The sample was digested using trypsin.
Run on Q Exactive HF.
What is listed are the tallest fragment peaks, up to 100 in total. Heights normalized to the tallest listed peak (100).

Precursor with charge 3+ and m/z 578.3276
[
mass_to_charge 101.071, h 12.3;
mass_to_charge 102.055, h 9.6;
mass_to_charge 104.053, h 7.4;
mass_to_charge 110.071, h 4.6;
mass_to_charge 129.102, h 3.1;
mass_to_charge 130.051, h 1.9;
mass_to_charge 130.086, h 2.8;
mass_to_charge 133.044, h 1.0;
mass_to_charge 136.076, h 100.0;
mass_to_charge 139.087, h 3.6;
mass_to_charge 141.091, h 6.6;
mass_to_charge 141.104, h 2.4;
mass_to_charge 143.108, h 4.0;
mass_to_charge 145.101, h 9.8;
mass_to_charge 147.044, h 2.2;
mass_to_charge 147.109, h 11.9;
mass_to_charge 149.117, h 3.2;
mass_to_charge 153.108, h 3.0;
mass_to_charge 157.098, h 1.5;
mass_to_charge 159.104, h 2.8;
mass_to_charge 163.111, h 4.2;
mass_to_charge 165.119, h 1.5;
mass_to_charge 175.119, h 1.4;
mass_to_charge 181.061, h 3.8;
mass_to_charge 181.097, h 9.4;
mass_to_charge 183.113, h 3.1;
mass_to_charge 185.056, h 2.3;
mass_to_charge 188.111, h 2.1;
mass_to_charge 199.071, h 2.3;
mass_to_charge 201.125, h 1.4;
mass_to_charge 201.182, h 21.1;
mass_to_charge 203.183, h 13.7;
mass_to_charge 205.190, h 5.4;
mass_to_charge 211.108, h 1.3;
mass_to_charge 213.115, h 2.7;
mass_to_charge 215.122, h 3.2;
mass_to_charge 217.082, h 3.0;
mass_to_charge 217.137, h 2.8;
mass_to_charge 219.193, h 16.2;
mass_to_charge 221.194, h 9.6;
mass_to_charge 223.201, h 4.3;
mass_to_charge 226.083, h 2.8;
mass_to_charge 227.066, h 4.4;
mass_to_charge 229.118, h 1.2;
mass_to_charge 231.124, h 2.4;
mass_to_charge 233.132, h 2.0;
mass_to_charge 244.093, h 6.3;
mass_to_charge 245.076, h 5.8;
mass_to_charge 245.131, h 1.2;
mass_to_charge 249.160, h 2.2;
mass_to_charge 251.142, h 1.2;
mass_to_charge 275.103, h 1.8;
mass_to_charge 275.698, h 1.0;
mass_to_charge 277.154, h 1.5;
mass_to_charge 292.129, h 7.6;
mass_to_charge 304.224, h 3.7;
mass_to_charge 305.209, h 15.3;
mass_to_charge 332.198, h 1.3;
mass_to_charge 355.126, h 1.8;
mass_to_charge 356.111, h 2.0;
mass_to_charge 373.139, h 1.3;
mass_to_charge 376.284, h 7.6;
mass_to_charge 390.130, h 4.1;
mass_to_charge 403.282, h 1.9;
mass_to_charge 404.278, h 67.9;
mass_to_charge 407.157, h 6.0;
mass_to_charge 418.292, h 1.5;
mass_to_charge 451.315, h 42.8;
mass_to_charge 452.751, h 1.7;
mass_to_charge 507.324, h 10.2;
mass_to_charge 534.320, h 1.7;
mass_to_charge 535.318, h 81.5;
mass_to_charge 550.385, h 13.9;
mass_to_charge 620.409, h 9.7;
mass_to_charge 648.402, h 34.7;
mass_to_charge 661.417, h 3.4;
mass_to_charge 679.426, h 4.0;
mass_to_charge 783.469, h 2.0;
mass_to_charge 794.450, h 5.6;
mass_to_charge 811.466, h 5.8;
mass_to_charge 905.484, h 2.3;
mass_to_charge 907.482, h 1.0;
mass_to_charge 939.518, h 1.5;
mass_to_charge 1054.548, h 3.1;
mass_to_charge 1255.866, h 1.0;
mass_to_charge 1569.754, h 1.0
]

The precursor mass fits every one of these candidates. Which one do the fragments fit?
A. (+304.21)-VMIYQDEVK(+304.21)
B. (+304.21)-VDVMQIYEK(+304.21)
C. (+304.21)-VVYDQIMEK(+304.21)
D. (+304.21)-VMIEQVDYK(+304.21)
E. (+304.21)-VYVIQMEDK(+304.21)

A, which is (+304.21)-VMIYQDEVK(+304.21). Per candidate, the matched b and y ions number 11 for A, 2 for B, 2 for C, 4 for D and 2 for E.

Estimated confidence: confident
Labelled peaks: 101.071 (Q immonium); 102.055 (E immonium); 104.053 (M immonium); 136.076 (Y immonium); 211.108 (internal EV-H2O); 217.082 (internal DE-CO); 217.137 (internal MI-CO); 227.066 (internal DE-H2O); 229.118 (internal EV); 244.093 (internal QD); 245.076 (internal DE); 245.131 (internal MI); 249.160 (internal IY-CO); 275.698 (y2^2+); 277.154 (internal IY); 292.129 (internal YQ); 305.209 (intact tag); 376.284 (a1); 404.278 (b1); 451.315 (y1); 452.751 (y5-H2O^2+); 507.324 (a2); 535.318 (b2); 550.385 (y2); 620.409 (a3); 648.402 (b3); 661.417 (y3-H2O); 679.426 (y3); 783.469 (a4); 794.450 (y4); 811.466 (b4); 905.484 (y5-NH3); 939.518 (b5); 1054.548 (b6)